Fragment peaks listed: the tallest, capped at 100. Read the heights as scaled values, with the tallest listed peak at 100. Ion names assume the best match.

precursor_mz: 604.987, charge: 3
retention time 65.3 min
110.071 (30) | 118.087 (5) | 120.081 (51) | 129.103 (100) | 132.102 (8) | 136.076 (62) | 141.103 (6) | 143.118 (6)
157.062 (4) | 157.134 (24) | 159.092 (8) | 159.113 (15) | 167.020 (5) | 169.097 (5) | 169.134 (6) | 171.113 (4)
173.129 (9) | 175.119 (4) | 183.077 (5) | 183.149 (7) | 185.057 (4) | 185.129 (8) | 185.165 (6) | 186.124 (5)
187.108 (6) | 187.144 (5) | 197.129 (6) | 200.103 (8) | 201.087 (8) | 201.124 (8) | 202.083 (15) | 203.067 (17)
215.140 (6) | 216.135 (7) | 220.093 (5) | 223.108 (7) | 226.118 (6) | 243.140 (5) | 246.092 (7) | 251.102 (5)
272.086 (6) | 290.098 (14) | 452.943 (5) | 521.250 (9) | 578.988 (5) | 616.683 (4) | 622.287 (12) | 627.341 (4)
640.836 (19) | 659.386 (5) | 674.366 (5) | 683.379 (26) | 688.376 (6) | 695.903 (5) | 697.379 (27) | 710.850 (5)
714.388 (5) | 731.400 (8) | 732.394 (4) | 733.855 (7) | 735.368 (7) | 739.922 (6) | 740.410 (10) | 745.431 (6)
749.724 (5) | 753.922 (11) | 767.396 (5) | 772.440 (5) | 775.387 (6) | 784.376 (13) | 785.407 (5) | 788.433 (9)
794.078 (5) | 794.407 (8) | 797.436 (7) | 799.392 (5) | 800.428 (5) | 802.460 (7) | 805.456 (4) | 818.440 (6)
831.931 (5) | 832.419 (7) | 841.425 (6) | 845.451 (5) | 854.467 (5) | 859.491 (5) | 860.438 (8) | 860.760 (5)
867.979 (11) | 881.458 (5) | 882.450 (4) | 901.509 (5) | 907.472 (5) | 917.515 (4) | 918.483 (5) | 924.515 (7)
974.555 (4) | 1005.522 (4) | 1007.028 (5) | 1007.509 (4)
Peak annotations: 120.081 [immonium F], 136.076 [immonium Y], 202.083 [y2-H2O], 203.067 [y2-NH3], 220.093 [y2], 223.108 [a2], 251.102 [b2], 290.098 [y3-NH3], 622.287 [b5], 640.836 [b10++], 688.376 [b11-H2O++], 697.379 [b11++], 735.368 [b6], 753.922 [b12++], 788.433 [b13-H2O++], 797.436 [b13++], 800.428 [y7-H2O], 818.440 [y7], 845.451 [b14-H2O++], 854.467 [b14++]
Assignment: YSNKEIFLRELISNS
Confidence: very high, 99%
Also possible: none in contention
Modified residues: none
Chemical formula: C81H129N21O26
Monoisotopic mass: 1811.9418 Da
Cleavages seen: 9 of 14
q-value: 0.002

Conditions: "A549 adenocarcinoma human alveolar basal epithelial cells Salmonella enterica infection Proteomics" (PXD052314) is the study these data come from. Species in the dataset: Escherichia coli and Homo sapiens. Take into account that no protease digestion was applied to these peptides. MS instrument: Orbitrap Exploris 480 | fragmentation: HCD.